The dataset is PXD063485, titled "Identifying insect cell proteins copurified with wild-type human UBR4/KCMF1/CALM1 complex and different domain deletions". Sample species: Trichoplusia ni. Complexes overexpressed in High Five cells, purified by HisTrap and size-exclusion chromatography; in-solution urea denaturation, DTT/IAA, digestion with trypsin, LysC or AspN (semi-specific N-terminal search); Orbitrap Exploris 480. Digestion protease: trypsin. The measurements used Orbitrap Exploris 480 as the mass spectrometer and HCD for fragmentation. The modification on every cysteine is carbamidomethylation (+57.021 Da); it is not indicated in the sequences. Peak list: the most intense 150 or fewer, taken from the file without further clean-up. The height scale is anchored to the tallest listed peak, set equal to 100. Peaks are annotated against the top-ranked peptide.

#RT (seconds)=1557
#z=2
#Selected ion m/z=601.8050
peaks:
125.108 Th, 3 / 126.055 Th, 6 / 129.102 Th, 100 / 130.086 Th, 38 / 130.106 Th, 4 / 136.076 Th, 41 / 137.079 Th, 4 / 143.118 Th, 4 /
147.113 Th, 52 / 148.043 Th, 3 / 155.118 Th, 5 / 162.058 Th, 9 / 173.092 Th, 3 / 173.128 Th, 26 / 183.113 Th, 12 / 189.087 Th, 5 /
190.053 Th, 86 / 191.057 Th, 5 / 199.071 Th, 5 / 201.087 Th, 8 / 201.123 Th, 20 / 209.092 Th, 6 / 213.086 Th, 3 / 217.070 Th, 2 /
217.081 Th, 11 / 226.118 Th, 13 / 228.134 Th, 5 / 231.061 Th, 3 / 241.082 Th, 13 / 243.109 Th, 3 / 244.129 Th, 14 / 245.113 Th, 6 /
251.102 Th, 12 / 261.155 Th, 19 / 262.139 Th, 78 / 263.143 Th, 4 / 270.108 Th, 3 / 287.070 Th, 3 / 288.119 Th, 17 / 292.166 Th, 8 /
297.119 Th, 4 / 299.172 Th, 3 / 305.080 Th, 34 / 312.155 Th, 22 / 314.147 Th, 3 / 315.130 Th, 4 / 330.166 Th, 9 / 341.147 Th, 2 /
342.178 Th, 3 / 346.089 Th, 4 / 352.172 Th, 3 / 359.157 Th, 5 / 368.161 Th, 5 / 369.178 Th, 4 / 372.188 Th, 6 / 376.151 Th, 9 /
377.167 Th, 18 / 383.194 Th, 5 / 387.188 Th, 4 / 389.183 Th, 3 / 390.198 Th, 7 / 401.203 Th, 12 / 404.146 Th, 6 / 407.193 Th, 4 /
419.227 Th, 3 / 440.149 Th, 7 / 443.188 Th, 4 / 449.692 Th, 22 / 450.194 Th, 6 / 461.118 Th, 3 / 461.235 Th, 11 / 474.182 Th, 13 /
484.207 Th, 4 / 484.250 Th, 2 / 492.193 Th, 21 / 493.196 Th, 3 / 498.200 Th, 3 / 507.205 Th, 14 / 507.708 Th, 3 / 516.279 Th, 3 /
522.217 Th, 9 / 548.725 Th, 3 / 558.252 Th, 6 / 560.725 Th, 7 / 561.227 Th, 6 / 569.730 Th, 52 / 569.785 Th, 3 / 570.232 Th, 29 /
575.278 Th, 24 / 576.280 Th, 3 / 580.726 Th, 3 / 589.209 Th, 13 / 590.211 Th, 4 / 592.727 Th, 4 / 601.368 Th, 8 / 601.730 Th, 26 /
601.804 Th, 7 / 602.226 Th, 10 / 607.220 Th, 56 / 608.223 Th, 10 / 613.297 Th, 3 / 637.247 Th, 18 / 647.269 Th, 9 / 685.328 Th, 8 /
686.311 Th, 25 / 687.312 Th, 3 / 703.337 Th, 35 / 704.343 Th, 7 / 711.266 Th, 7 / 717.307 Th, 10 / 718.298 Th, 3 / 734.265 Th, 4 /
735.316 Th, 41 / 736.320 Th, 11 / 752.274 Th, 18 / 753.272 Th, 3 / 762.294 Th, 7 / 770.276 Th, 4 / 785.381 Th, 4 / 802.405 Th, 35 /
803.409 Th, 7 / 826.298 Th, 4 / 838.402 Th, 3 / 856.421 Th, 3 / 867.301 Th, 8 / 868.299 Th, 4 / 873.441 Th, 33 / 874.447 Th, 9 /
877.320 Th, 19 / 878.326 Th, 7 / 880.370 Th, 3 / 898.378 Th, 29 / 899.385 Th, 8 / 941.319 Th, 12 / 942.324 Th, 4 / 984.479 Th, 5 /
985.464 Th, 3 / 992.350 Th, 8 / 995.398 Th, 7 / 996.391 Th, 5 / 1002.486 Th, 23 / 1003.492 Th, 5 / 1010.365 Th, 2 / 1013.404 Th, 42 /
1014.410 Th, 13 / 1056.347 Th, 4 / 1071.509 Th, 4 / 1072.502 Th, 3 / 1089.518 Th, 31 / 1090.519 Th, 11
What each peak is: 147.113: y1 | 261.155: y2 | 390.198: y3 | 461.235: y4 | 575.278: y5 | 703.337: y6 | 352.172: y6(2+) | 802.405: y7 | 873.441: y8 | 1002.486: y9 | 1089.518: y10 | 201.123: b2 | 330.166: b3 | 401.203: b4 | 129.102: y1-H2O | 130.086: y1-NH3 | 244.129: y2-NH3 | 372.188: y3-H2O | 558.252: y5-NH3 | 685.328: y6-H2O | 686.311: y6-NH3 | 785.381: y7-NH3 | 856.421: y8-NH3 | 984.479: y9-H2O | 985.464: y9-NH3 | 1071.509: y10-H2O | 183.113: b2-H2O | 312.155: b3-H2O | 383.194: b4-H2O | 173.128: a2 | 601.804: prec(2+) | 270.108: SEA-H2O internal | 288.119: SEA internal | 297.119: NAE-H2O internal | 299.172: AVQ internal | 314.147: QNA internal | 315.130: NAE internal | 342.178: VQN internal | 387.188: SEAV internal | 443.188: QNAE internal | 130.106: y1-H2O iso1 | 576.280: y5 iso1 | 687.312: y6-NH3 iso1 | 704.343: y6 iso1 | 803.409: y7 iso1 | 874.447: y8 iso1 | 1003.492: y9 iso1 | 1090.519: y10 iso1
Peptide matches:
- LSEAVQNAENK (99%)
Modifications: none
Elemental formula: C49H83N15O20
Calculated mass: 1201.5939 Da
Precursor error: +1.3 ppm
Matched intensity: 38%
Cleavages seen: 10 of 10
Taxon: Trichoplusia ni
Neutral mass: 1201.595 Da